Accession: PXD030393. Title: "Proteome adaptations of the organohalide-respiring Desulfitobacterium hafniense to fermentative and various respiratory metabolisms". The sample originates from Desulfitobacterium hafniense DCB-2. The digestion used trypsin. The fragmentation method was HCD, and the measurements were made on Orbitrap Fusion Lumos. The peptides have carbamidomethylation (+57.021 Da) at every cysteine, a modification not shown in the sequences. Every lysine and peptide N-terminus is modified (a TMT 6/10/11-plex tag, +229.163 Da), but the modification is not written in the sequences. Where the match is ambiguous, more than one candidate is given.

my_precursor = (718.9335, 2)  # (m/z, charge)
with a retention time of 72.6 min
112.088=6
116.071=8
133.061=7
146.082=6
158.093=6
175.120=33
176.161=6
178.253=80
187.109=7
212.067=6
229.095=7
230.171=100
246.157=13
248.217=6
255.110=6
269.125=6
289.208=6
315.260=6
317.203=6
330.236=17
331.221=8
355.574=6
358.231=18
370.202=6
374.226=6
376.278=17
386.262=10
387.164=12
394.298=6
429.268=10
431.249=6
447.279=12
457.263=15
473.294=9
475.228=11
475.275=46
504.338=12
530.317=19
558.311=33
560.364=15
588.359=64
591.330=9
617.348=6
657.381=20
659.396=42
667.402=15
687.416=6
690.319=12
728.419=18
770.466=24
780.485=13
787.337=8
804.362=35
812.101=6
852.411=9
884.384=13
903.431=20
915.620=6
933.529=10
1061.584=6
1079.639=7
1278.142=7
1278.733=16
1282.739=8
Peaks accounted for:
mz,ion
230.171,whole tag
330.236,a1
358.231,b1
376.278,y1
429.268,b2
504.338,y2
530.317,a3
558.311,b3
657.381,b4
667.402,y3
770.466,b5
780.485,y4
933.529,b6
1061.584,b7
1079.639,y7
Likeliest peptide: QAEVLYQK - secure, 99%
Mods: only the fixed ones | Elemental formula: C60[13C]8H111N13[15N]2O18 | Theoretical neutral mass: 1435.8441 Da | Intensity explained: 32% | Bonds covered: 7 of 7 | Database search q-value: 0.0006 | Species: Desulfitobacterium hafniense | Measured neutral mass: 1435.852 Da